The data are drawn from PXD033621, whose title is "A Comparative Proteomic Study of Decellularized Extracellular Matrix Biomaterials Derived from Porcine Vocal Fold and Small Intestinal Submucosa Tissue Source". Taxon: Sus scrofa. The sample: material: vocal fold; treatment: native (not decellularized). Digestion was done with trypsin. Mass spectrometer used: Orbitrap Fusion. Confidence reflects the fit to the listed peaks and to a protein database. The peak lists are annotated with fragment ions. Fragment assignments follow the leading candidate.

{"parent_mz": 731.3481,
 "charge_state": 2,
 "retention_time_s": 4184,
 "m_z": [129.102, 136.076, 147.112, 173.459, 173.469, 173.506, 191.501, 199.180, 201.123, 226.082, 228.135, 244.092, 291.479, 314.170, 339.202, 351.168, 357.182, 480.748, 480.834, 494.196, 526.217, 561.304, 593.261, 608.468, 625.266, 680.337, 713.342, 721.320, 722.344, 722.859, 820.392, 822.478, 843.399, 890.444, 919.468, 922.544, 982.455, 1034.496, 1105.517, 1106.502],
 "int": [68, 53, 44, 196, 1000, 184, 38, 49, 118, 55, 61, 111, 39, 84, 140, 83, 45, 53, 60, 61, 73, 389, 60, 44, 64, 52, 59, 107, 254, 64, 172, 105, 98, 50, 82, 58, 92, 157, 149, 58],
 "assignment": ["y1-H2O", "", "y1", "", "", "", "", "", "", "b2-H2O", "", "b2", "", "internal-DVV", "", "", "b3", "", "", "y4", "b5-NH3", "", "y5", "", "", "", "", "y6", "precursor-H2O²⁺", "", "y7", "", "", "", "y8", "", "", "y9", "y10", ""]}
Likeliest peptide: QDLADVVQVC[Carboxymethyl]EGK (99%)
Mods: carboxymethylation on C10 | Mass error: -0.0 ppm | Bond coverage: 9 of 12 | Neutral mass: 1460.682 Da | Residues whose order the peaks leave open: Q1-D2, C10-G12